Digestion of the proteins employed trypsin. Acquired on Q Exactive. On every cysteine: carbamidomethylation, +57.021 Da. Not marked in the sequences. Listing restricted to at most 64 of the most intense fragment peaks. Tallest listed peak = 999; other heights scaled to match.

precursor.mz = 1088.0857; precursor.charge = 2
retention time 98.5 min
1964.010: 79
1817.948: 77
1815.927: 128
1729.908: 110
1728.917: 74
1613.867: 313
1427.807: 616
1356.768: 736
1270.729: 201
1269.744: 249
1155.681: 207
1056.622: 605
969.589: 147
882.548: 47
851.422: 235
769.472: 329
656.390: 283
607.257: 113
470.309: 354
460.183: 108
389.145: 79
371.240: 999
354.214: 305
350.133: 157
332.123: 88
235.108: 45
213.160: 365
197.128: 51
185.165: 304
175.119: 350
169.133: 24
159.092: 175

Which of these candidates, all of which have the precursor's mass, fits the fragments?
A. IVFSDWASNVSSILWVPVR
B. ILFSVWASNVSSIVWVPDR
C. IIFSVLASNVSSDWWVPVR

Which one? A, IVFSDWASNVSSILWVPVR.

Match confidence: confident
Peak assignments:
159.092	imm(W)
169.133	internal-VP-CO
175.119	y1
185.165	a2
197.128	internal-VP
213.160	b2
235.108	internal-FS
332.123	internal-FSD-H2O
350.133	internal-FSD
354.214	y3-NH3
371.240	y3
389.145	internal-SDW
460.183	internal-SDWA
470.309	y4
656.390	y5
769.472	y6
882.548	y7
969.589	y8
1056.622	y9
1155.681	y10
1269.744	y11
1356.768	y12
1427.807	y13
1613.867	y14
1728.917	y15
1729.908	y15 iso1
1815.927	y16